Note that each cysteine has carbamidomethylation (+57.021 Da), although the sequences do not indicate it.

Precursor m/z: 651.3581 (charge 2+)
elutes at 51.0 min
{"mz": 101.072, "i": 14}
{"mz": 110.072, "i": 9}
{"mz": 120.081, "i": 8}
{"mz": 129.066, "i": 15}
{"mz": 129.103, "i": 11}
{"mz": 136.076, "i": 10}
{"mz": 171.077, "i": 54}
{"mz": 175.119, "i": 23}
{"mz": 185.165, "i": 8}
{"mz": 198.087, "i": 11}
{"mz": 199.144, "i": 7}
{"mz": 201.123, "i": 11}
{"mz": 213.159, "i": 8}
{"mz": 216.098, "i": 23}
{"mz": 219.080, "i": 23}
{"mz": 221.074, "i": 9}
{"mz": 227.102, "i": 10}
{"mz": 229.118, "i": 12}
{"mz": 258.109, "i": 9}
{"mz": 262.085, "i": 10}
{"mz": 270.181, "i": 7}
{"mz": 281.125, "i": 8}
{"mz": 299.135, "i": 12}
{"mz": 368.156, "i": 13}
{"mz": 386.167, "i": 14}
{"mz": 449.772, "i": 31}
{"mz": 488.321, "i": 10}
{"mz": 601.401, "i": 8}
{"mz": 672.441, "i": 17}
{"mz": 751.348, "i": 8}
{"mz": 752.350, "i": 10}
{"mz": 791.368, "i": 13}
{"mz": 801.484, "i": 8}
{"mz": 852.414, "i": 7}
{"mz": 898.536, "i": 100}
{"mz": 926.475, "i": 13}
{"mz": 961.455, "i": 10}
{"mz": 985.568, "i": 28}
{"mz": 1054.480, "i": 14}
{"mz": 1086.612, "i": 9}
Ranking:
* GASTSPEALTLVR | 99%
Mods: none
Elemental formula: C55H96N16O20
Monoisotopic mass: 1300.6987 Da
Mass error: +2.3 ppm
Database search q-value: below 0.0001
From protein: Coenzyme A biosynthesis bifunctional protein CoaBC (coaBC, Q1D455)
Position in protein: 296-308
Organism: Myxococcus xanthus
Identified fragments:
{"mz": 101.072, "i": 14} <a2>
{"mz": 110.072, "i": 9} <unknown>
{"mz": 120.081, "i": 8} <unknown>
{"mz": 129.066, "i": 15} <b2>
{"mz": 129.103, "i": 11} <unknown>
{"mz": 136.076, "i": 10} <unknown>
{"mz": 171.077, "i": 54} <unknown>
{"mz": 175.119, "i": 23} <y1>
{"mz": 185.165, "i": 8} <internal-LV-CO>
{"mz": 198.087, "i": 11} <b3-H2O>
{"mz": 199.144, "i": 7} <unknown>
{"mz": 201.123, "i": 11} <unknown>
{"mz": 213.159, "i": 8} <internal-LV>
{"mz": 216.098, "i": 23} <b3>
{"mz": 219.080, "i": 23} <unknown>
{"mz": 221.074, "i": 9} <unknown>
{"mz": 227.102, "i": 10} <internal-PE>
{"mz": 229.118, "i": 12} <unknown>
{"mz": 258.109, "i": 9} <unknown>
{"mz": 262.085, "i": 10} <unknown>
{"mz": 270.181, "i": 7} <unknown>
{"mz": 281.125, "i": 8} <unknown>
{"mz": 299.135, "i": 12} <b4-H2O>
{"mz": 368.156, "i": 13} <unknown>
{"mz": 386.167, "i": 14} <b5-H2O>
{"mz": 449.772, "i": 31} <y8++>
{"mz": 488.321, "i": 10} <y4>
{"mz": 601.401, "i": 8} <y5>
{"mz": 672.441, "i": 17} <y6>
{"mz": 751.348, "i": 8} <unknown>
{"mz": 752.350, "i": 10} <unknown>
{"mz": 791.368, "i": 13} <unknown>
{"mz": 801.484, "i": 8} <y7>
{"mz": 852.414, "i": 7} <unknown>
{"mz": 898.536, "i": 100} <y8>
{"mz": 926.475, "i": 13} <unknown>
{"mz": 961.455, "i": 10} <unknown>
{"mz": 985.568, "i": 28} <y9>
{"mz": 1054.480, "i": 14} <unknown>
{"mz": 1086.612, "i": 9} <y10>

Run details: Biological source: Myxococcus xanthus DK 1622. Experimental condition: strain: DK1622 derivative. Enzyme: trypsin. Measurements were performed with Q Exactive as the instrument.